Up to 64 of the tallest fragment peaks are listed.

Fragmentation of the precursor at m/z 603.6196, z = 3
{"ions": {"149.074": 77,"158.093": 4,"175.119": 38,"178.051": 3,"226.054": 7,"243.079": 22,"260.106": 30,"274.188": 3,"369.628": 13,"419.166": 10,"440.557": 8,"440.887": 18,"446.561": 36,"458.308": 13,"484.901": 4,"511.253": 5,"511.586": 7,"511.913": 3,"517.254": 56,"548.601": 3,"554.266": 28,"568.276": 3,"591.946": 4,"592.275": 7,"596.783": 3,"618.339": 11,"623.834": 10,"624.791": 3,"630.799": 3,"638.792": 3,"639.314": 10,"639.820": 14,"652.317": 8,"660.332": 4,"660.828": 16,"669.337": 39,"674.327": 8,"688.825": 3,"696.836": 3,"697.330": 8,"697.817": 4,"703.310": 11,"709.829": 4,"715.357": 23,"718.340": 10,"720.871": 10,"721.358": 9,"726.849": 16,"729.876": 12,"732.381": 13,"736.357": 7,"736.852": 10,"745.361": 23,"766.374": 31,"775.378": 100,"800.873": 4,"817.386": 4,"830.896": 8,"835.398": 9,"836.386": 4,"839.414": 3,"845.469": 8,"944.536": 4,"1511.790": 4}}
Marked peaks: y1 (175.119) | y2 (274.188) | y4 (458.308) | y5 (618.339) | y6 (732.381) | y7 (845.469) | y8 (944.536) | y12++ (726.849) | y12+++ (484.901) | y13++ (775.378) | y13+++ (517.254) | y14++ (839.414) | b2 (260.106) | y1-NH3 (158.093) | y6-NH3 (715.357) | y12-NH3++ (718.340) | y13-H2O++ (766.374) | y14-NH3++ (830.896) | b2-NH3 (243.079)
Candidate sequences:
#1 MQPDQQVVINC(+57.02)AIVR and a calcium ion in place of two protons (+37.947 Da), position not fixed by the fragments [good]
Protein: Vasodilator-stimulated phosphoprotein (VASP, P50552)
Position in protein: 54-68
Protein's organism: Homo sapiens
Neutral mass: 1807.837 Da

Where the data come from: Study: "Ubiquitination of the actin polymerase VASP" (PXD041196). Sample from Homo sapiens. The sample: strain: HEK293; material: immunoprecipitated Myc-VASP gel band; genotype: overexpression of Myc-tagged human VASP; treatment: MG-132; dose: 10 µM; time: 1 h; extract: Myc immunoprecipitation. Peptides were generated by digestion with trypsin. Spectra were recorded on Q Exactive HF using HCD fragmentation.